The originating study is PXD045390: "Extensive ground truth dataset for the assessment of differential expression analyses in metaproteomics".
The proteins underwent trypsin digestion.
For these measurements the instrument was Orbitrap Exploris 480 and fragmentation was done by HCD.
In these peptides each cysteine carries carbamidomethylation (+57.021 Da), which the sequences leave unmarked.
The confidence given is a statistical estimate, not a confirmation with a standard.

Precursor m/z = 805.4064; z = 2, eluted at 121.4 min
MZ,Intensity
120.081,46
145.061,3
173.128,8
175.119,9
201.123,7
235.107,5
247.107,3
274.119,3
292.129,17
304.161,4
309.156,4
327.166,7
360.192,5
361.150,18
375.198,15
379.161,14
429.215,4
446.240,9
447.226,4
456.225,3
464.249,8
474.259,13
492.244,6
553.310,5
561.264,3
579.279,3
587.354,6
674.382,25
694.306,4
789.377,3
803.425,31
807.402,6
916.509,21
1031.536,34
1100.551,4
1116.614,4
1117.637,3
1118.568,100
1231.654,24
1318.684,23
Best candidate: SGFSLSDLESIVAER (prob. 99%)
Modifications: none
Molecular formula: C69H112N18O26
Theoretical neutral mass: 1608.7995 Da
Matched intensity: 87%
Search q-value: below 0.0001
Peak labels: y(1) at 175.119, y(2) at 304.161, y(3) at 375.198, y(5) at 587.354, y(6) at 674.382, y(7) at 803.425, y(8) at 916.509, y(9) at 1031.536, y(10) at 1118.568, y(11) at 1231.654, y(12) at 1318.684, b(2) at 145.061, b(3) at 292.129, b(4) at 379.161, b(5) at 492.244, b(6) at 579.279, b(7) at 694.306, y(10)-H2O at 1100.551, b(3)-H2O at 274.119, b(4)-H2O at 361.150, b(6)-H2O at 561.264, b(8)-H2O at 789.377, a(5) at 464.249, int(SL-CO) at 173.128, int(SL) at 201.123, int(FS) at 235.107, immonium F at 120.081